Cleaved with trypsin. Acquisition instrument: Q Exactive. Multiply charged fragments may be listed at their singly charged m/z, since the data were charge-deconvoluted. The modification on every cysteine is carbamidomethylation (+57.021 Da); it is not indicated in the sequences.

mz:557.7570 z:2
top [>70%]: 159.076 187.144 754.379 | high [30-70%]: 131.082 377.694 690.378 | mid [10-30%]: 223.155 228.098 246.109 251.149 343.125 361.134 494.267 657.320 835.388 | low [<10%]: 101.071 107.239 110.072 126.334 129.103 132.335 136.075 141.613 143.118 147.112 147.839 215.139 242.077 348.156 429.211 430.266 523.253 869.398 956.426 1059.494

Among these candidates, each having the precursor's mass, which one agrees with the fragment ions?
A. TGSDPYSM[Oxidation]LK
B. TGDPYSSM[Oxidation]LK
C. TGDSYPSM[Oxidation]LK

TGSDPYSM[Oxidation]LK, choice A. The b and y ions that match come to 10 for A, 4 for B and 7 for C.

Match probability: 0.98
Assigned peaks:
147.11	y1
494.27	y4
657.32	y5
754.38	y6
377.69	y6²⁺
869.40	y7
956.43	y8
159.08	b2
246.11	b3
361.13	b4
129.10	y1-H2O
430.27	y4-CH4SO
690.38	y6-CH4SO
228.10	b3-H2O
343.13	b4-H2O
131.08	a2
348.16	int(PYS)
136.08	immonium Y